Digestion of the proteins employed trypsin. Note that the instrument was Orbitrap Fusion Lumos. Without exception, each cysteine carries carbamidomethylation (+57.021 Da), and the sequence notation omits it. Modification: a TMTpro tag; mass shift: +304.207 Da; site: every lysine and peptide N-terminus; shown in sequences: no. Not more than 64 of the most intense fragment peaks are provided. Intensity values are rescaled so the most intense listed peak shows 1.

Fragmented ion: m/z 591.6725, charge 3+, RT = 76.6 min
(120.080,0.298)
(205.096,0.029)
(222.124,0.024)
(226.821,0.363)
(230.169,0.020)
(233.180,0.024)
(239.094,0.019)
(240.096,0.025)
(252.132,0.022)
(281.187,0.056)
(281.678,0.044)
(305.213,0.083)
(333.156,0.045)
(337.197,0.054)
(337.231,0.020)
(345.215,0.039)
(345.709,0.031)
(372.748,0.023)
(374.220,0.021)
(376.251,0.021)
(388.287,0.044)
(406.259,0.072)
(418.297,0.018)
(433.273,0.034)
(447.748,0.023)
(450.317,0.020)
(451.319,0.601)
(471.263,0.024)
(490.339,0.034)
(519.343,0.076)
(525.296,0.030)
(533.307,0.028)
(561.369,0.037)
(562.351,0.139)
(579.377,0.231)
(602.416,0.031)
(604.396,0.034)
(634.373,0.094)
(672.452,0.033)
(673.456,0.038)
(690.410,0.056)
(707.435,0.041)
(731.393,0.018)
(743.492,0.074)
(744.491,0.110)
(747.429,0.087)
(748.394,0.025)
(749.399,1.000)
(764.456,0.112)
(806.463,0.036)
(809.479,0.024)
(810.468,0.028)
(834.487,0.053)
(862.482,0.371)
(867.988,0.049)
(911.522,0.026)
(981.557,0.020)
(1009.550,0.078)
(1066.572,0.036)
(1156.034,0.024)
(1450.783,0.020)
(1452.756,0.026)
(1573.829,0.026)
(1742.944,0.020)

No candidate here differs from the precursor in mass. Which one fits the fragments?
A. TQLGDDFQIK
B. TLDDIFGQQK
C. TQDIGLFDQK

Option B. b and y ions matched: 2 for A, 12 for B and 3 for C.

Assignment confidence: 0.99
Peak labels:
F immonium	120.08
internal FG	205.10
y2-NH3++	281.68
whole tag	305.21
internal FGQ	333.16
y3-NH3++	345.71
y4-NH3++	374.22
b1	406.26
y5-NH3++	447.75
y1	451.32
b2	519.34
y2-H2O	561.37
y2-NH3	562.35
y2	579.38
b3	634.37
y3-NH3	690.41
y3	707.44
b4-H2O	731.39
y4-NH3	747.43
b4	749.40
y4	764.46
a5	834.49
b5	862.48
y5	911.52
a6	981.56
b6	1009.55
b7	1066.57